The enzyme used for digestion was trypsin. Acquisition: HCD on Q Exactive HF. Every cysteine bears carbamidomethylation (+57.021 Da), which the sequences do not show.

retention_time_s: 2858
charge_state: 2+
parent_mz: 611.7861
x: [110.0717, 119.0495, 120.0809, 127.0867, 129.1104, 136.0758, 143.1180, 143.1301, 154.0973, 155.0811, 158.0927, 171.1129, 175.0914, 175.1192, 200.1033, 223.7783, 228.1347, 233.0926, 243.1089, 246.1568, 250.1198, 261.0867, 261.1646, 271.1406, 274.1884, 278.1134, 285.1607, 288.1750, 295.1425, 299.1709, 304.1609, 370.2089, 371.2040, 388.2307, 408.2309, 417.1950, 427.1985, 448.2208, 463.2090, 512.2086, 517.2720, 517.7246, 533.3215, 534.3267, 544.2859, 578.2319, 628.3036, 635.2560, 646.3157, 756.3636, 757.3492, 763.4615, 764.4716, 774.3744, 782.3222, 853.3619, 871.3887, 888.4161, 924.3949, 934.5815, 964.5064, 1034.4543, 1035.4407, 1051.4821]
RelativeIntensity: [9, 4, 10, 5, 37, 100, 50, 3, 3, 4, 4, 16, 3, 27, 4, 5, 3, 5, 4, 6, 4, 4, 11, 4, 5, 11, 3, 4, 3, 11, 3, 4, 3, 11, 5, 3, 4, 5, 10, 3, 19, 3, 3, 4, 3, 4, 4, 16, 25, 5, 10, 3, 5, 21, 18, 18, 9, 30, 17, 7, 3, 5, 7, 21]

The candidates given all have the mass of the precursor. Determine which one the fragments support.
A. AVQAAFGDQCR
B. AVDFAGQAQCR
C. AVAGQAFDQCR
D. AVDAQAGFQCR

Chosen: A (AVQAAFGDQCR).

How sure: 0.99
What each peak is:
120.08: immonium F
143.12: a2
158.09: y1-NH3
171.11: b2
175.12: y1
271.14: internal-QAA
299.17: b3
370.21: b4
463.21: y3
517.72: y9-H2O++
578.23: y4
628.30: b7-NH3
635.26: y5
782.32: y6
853.36: y7
871.39: b9-NH3
888.42: b9
924.39: y8
1034.45: y9-H2O
1035.44: y9-NH3